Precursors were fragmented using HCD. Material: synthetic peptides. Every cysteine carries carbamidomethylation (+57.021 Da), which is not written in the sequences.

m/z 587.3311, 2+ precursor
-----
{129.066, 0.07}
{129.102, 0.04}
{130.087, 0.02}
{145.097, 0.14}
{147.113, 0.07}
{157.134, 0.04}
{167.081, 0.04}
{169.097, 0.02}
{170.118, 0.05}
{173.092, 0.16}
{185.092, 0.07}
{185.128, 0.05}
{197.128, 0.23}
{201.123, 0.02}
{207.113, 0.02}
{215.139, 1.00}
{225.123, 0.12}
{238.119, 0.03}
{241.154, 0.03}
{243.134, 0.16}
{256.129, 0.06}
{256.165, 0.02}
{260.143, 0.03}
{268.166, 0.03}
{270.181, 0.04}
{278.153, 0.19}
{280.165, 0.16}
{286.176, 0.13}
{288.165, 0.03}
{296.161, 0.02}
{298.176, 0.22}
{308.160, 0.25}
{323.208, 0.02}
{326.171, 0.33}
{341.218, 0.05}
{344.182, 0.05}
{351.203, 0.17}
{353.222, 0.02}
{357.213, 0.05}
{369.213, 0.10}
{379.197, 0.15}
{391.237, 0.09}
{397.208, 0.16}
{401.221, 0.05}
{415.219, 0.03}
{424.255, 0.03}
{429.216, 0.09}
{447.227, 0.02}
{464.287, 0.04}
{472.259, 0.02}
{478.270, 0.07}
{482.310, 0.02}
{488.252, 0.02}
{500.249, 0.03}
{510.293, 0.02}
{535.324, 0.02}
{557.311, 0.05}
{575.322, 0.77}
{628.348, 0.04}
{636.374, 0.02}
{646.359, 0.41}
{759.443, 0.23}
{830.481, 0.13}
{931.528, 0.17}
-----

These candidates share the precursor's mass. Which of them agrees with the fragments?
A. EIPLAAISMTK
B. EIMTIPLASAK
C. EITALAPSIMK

Option C. Totals of matched b and y ions: 4 for A, 3 for B and 13 for C.

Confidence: 99%
Marked peaks: [(215.139, "a2"), (575.322, "y5"), (646.359, "y6"), (326.171, "b3-18"), (759.443, "y7"), (298.176, "internal PSI"), (278.153, "y2"), (931.528, "y9"), (397.208, "b4-18"), (173.092, "internal TA"), (280.165, "internal PSI-18"), (243.134, "b2"), (145.097, "internal TA-28"), (286.176, "internal ITA"), (830.481, "y8"), (225.123, "b2-18"), (369.213, "internal LAPS"), (391.237, "y3"), (429.216, "internal PSIM"), (185.092, "internal PS"), (147.113, "y1"), (478.270, "y4"), (256.129, "internal APS"), (357.213, "internal TALA"), (185.128, "internal AL"), (557.311, "y5-18"), (344.182, "b3"), (129.102, "y1-18"), (157.134, "internal AL-28"), (628.348, "y6-18"), (167.081, "internal PS-18"), (415.219, "b4"), (268.166, "internal ITA-18"), (238.119, "internal APS-18"), (288.165, "y5^2+"), (260.143, "y2-18"), (201.123, "internal SI"), (510.293, "b5-18"), (130.087, "y1-17"), (169.097, "internal AP"), (256.165, "internal ALA")]